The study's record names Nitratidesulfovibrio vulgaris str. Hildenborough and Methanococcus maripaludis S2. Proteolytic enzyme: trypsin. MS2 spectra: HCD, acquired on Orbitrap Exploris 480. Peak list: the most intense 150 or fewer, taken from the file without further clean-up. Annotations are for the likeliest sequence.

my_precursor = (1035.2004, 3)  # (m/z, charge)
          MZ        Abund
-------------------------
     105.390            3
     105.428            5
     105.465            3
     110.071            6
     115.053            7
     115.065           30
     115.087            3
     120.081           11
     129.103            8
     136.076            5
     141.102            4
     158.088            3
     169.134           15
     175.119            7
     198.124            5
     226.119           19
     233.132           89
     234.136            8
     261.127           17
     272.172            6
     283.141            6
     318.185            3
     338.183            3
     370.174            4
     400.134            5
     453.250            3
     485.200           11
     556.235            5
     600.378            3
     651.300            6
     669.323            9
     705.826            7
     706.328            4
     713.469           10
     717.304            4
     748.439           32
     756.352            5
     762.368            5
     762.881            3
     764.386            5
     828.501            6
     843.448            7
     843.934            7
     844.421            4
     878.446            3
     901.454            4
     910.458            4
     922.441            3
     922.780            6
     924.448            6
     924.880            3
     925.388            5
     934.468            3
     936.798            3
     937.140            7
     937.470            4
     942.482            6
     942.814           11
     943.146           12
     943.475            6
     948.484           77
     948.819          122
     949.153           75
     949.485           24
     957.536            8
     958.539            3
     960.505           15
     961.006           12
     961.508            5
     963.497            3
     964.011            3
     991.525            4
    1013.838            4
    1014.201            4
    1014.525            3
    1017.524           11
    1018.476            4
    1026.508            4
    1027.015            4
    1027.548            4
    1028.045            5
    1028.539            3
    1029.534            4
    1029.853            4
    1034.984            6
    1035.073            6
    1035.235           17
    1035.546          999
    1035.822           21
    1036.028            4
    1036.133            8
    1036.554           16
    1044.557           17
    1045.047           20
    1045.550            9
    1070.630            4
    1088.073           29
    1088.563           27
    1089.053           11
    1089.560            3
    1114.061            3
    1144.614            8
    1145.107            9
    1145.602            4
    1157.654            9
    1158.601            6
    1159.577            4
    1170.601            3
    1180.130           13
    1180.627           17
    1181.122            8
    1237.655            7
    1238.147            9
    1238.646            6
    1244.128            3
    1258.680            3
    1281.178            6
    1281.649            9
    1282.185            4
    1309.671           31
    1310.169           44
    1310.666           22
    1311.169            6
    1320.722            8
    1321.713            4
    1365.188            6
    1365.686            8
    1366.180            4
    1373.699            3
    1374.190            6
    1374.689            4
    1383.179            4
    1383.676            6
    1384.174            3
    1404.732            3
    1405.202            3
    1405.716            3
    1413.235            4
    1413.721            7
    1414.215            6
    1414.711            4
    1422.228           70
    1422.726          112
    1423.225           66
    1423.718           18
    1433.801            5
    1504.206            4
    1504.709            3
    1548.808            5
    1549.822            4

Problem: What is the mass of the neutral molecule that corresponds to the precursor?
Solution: 3102.579 Da, which is the difference m/z − 1.00728 multiplied by 3.

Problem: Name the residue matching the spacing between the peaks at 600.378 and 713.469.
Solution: gap=113.091; residue=leucine or isoleucine (L/I); residue mass=113.084

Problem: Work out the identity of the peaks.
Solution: 110.071 (H immonium), 136.076 (Y immonium), 175.119 (y1), 198.124 (internal PQ-CO), 226.119 (internal PQ), 233.132 (a2), 234.136 (a2 isotope), 261.127 (b2), 283.141 (internal PQG), 370.174 (internal PQGS), 485.200 (internal PQGSD), 556.235 (internal PQGSDA), 600.378 (y5), 713.469 (y6), 828.501 (y7), 843.448 (y14^2), 948.484 (y26^3), 948.819 (y26^3 isotope), 949.153 (y26^3 2nd isotope), 949.485 (y26^3 3rd isotope), 957.536 (y8), 958.539 (y8 isotope), 960.505 (y16^2), 961.006 (y16^2 isotope), 961.508 (y16^2 2nd isotope), 1029.534 (p-NH3^3), 1044.557 (y18^2), 1070.630 (y9), 1088.073 (y19^2), 1144.614 (y20^2), 1145.107 (y20^2 isotope), 1145.602 (y20^2 2nd isotope), 1157.654 (y10), 1180.130 (y21^2), 1180.627 (y21^2 isotope), 1181.122 (y21^2 2nd isotope), 1237.655 (y22^2), 1238.147 (y22^2 isotope), 1238.646 (y22^2 2nd isotope), 1281.178 (y23^2), 1309.671 (y24^2), 1310.169 (y24^2 isotope), 1310.666 (y24^2 2nd isotope), 1311.169 (y24^2 3rd isotope), 1320.722 (y11), 1365.188 (y25-NH3^2), 1365.686 (y25-NH3^2 isotope), 1366.180 (y25-NH3^2 2nd isotope), 1373.699 (y25^2), 1374.190 (y25^2 isotope), 1374.689 (y25^2 2nd isotope), 1413.235 (y26-H2O^2), 1422.228 (y26^2), 1422.726 (y26^2 isotope), 1423.225 (y26^2 2nd isotope), 1423.718 (y26^2 3rd isotope), 1433.801 (y12), 1548.808 (y13), 1549.822 (y13 isotope)

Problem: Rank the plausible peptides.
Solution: M(ox)IPQGSDAISPAPHHDIYSIEDLAQLIR (prob. 90%)